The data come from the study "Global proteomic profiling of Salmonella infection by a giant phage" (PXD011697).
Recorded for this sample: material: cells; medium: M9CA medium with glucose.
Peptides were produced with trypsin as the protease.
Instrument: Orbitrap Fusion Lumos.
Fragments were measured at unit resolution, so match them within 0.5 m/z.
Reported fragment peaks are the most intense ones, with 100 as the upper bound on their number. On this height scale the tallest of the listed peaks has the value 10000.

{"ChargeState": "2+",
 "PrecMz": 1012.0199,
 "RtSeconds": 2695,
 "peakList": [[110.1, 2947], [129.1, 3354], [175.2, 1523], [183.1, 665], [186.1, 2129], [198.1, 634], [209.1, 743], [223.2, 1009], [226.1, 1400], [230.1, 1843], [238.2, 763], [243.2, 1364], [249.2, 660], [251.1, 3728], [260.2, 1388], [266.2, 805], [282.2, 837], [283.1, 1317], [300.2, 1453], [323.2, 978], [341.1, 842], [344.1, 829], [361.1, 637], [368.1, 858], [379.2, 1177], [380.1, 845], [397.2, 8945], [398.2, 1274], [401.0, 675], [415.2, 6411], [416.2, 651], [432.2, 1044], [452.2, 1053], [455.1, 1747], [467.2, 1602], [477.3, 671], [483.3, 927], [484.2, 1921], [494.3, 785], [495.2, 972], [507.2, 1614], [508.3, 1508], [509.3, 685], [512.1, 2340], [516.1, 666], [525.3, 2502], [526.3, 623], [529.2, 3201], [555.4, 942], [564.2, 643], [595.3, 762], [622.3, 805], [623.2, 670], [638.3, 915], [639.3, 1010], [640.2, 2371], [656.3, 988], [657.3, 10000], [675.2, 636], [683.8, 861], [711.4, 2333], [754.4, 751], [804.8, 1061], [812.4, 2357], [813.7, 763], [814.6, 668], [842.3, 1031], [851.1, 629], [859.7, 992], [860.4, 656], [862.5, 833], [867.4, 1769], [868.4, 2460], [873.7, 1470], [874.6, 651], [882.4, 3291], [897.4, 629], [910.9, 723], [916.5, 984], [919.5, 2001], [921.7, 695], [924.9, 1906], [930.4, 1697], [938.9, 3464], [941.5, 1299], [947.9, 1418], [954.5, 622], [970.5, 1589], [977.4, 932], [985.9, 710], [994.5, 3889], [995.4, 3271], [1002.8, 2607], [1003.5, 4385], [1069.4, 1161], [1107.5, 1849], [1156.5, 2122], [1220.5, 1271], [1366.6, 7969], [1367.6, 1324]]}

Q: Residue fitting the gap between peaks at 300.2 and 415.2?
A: Spacing 115.0 -> aspartate (D), residue mass 115.0.

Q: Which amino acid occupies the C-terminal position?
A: K = lysine.

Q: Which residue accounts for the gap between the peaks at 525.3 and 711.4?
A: Gap: 186.1 | Match: tryptophan (W) | Residue mass: 186.1

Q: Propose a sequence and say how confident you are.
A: GKNDNKPLSQETWQHLK
ID confidence: 0.99
Other candidates: n/a

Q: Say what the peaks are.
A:
- 657.3: b(6)
- 397.2: y(3)
- 1366.6: y(11)
- 415.2: b(4)
- 938.9: b(16)++
- 129.1: y(1)-H2O
- 882.4: b(15)++
- 529.2: b(5)
- 110.1: H immonium
- 1002.8: precursor-H2O++
- 525.3: y(4)
- 640.2: b(6)-NH3
- 812.4: y(6)
- 512.1: b(5)-NH3
- 711.4: y(5)
- 186.1: b(2)
- 1156.5: y(9)
- 919.5: y(15)++
- 867.4: b(8)
- 507.2: y(4)-H2O
- 300.2: b(3)
- 260.2: y(2)
- 1367.6: y(11) isotope
- 283.1: b(3)-NH3
- 941.5: y(7)
- 379.2: y(3)-H2O
- 1069.4: y(8)
- 804.8: y(13)++ or b(14)-H2O++
- 639.3: b(6)-H2O
- 683.8: y(11)++
- 282.2: b(3)-H2O
- 862.5: y(14)++
- 754.4: b(7)
- 416.2: b(4) isotope
- 526.3: y(4) isotope
- 954.5: b(9)

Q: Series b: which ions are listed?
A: b2, b3, b4, b5, b6, b7, b8, b9, b15 and b16.